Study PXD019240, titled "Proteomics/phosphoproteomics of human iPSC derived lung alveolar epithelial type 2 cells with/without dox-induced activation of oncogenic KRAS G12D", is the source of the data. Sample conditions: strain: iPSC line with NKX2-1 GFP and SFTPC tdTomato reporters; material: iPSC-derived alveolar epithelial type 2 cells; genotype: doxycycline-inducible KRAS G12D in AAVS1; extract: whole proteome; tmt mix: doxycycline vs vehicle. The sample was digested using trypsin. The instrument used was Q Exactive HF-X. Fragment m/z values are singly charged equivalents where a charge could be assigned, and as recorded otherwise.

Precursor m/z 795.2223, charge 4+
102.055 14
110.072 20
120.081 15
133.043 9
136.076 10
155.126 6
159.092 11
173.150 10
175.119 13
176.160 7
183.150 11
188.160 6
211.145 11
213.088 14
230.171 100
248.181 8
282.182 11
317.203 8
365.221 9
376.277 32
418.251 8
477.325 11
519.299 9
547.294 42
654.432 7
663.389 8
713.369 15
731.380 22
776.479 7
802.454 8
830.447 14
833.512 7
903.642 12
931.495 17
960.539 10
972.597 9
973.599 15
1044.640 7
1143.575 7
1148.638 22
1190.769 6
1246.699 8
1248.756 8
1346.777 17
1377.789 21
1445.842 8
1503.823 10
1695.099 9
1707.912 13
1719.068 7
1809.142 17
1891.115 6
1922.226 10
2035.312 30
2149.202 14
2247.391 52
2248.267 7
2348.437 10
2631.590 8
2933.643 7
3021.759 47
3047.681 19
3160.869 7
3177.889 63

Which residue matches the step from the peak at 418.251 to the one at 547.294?
Here the gap is 129.043, a match for glutamate (E) with its residue mass of 129.043.

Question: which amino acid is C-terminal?
K, lysine.

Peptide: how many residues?
Peptide length = 20 residues.

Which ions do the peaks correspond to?
102.055,imm. E
120.081,imm. F
159.092,imm. W
230.171,intact tag
317.203,b1
376.277,y1
418.251,b2
477.325,y2
519.299,a3
547.294,b3
713.369,b5-H2O
731.380,b5
802.454,a6
830.447,b6
833.512,y5
931.495,b7
1143.575,b9
1190.769,y6
1695.099,y8
1809.142,y9
1922.226,y10
2035.312,y11
2247.391,y13
2348.437,y14
2631.590,y17
3177.889,precursor

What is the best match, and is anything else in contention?
* (tmt)-STEPSVTPDLLNFK(tmt)K(tmt)GWLTK(tmt) (prob. 99%)

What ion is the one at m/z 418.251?
The peak at m/z 418.251 is assigned to b2, which represents the first 2 residues (ST), charge 1+.

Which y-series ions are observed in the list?
y1, y2, y5, y6, y8, y9, y10, y11, y13, y14 and y17.

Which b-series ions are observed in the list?
b1, b2, b3, b5, b6, b7 and b9.

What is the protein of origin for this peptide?
Myosin phosphatase Rho-interacting protein (MPRIP, Q6WCQ1), residues 377 to 396.